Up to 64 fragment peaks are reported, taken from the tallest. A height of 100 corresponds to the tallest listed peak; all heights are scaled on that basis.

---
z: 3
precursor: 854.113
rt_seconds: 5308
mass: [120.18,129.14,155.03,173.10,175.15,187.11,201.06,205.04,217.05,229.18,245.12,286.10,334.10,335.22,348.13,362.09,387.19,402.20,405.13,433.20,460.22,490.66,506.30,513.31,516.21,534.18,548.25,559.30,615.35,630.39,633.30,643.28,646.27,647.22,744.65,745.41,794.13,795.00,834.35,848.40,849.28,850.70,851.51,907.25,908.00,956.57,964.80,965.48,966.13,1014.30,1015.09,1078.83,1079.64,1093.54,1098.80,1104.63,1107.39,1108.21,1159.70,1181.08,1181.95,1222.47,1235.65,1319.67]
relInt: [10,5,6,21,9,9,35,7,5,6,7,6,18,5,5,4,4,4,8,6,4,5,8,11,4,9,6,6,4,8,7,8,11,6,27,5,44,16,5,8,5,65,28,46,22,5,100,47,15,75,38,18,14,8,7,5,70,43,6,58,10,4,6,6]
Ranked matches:
- AEFGEVDILVNNAGITRDNLLMR | 0.99
PTMs: none
Elemental formula: C110H182N32O36S
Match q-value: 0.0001
Residues whose order the peaks leave open: A1-E2, A13-D18, N19-M22
Explained peaks:
* 120.18 = immonium F
* 173.10 = a2
* 175.15 = y1
* 201.06 = b2
* 348.13 = b3
* 387.19 = b4-H2O
* 402.20 = y3-NH3
* 405.13 = b4
* 516.21 = b5-H2O
* 534.18 = b5
* 615.35 = b6-H2O
* 630.39 = y11++
* 633.30 = b6
* 646.27 = y5
* 647.22 = y5 isotope
* 744.65 = y13++
* 794.13 = y14++
* 850.70 = y15++
* 907.25 = y16++
* 964.80 = y17++
* 1014.30 = y18++
* 1078.83 = y19++
* 1107.39 = y20++
* 1181.08 = y21++

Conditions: Proteins were cut into peptides with trypsin. The peptide ions were fragmented by HCD; the mass spectrometer was Orbitrap Fusion. Fragment tolerance: 0.5 m/z.